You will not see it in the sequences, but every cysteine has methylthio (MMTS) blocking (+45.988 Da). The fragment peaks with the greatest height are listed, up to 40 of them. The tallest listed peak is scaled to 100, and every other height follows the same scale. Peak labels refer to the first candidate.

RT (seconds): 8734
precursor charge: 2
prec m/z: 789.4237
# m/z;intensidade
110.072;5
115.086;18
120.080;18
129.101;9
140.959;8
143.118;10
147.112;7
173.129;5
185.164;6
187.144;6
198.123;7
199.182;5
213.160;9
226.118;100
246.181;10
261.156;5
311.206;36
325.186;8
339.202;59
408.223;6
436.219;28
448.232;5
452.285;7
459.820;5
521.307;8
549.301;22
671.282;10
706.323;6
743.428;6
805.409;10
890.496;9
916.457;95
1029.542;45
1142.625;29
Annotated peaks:
147.11 y(1) +K
246.18 y(2) +V
706.32 y(6)
916.46 y(8) +PL
1029.54 y(9) +L
1142.63 y(10) +I
436.22 b(4)
549.30 b(5) +I
129.10 y(1)-H2O
408.22 a(4)
521.31 a(5)
325.19 int VPQ
339.20 int PQI
452.29 int PQIL
671.28 int PLEESD
First choice: (pyro)-QVPQILPLEESDVK - 99%
Chemical formula: C71H116N16O24; Calculated monoisotopic mass: 1576.8348 Da; Explained intensity: 56%; Bonds covered: 6 of 13; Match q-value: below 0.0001; Source protein: RQC trigger complex subunit RQT4 (RQT4, P36119); Position in protein: 13-26; Protein's organism: Saccharomyces cerevisiae; Stretches of unproven order: Q1-Q4, P7-L8, E9-D12

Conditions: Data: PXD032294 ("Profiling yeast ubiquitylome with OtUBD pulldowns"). Sample: Saccharomyces cerevisiae. Recorded for this sample: material: whole cell lysate, affinity pulldown eluate; medium: YPD; time: mid-exponential phase. Digestion protease: trypsin. The instrument used was Q Exactive.